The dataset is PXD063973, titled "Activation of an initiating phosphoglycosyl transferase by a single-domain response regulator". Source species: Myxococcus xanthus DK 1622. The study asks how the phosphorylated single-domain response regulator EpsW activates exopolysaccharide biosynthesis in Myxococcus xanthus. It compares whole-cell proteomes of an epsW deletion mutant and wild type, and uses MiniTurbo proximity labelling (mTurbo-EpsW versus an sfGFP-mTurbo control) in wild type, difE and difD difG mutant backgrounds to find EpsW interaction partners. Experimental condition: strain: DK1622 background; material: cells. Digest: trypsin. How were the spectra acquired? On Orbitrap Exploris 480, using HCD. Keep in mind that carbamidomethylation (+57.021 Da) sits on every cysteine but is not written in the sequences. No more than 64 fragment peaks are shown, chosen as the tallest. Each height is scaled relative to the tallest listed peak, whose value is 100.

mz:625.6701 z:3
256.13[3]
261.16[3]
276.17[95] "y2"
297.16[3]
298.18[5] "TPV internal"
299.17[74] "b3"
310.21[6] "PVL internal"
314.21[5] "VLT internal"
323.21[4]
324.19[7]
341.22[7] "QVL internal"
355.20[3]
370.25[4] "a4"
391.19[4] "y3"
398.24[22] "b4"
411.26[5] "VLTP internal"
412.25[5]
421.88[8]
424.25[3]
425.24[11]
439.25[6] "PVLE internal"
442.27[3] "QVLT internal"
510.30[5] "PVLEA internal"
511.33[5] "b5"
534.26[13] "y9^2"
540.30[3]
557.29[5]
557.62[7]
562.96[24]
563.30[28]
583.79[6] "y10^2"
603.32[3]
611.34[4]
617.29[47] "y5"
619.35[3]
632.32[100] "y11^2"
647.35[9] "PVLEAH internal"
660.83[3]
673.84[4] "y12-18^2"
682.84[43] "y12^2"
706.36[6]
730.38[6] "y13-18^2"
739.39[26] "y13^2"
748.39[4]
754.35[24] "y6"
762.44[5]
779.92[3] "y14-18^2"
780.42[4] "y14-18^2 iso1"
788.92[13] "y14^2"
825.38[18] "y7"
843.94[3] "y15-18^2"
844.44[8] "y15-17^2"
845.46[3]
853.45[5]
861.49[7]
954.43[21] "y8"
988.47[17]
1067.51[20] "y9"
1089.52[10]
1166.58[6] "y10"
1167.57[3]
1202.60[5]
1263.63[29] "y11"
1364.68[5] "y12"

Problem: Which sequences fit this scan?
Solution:
1. AVQVLTPVLEAHPEDTR 99%

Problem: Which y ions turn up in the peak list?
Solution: y2, y3, y5, y6, y7, y8, y9, y10, y11, y12, y13 and y14.

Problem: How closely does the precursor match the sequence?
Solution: theoretical_mz=625.6705; error=-0.7 ppm.

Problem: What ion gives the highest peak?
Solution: m/z: 632.32 | Ion: y11^2 | Description: the last 11 residues (PVLEAHPEDTR), charge 2+